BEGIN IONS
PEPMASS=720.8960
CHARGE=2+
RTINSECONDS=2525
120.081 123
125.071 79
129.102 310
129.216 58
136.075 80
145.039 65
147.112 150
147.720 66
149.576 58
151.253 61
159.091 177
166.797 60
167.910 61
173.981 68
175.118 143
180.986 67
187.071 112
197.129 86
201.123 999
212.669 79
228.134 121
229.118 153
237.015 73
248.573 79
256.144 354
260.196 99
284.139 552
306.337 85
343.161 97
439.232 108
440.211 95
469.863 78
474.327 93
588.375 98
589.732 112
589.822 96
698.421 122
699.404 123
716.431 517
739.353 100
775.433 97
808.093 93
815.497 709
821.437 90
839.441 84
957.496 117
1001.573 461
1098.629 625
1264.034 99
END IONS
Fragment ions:
* 147.112 = y1 +K
* 260.196 = y2 +L
* 474.327 = y4 +TL
* 588.375 = y5 +N
* 716.431 = y6 +Q
* 815.497 = y7 +V
* 1001.573 = y8 +W
* 1098.629 = y9 +P
* 229.118 = b2 +DL
* 343.161 = b3 +N
* 440.211 = b4 +P
* 129.102 = y1-H2O
* 698.421 = y6-H2O
* 699.404 = y6-NH3
* 201.123 = a2
* 228.134 = int. LN
* 256.144 = int. PW-CO
* 284.139 = int. PW
* 159.091 = W immonium
Proposed peptide: DLNPWVQNTLLK (99%)
Mods: none
Formula: C66H105N17O19
Bonds covered: 9 of 11
Neutral mass: 1439.777 Da
Order taken from the database: D1-L2, T9-L10

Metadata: The peptides result from digestion with trypsin. Acquisition instrument: Orbitrap Fusion.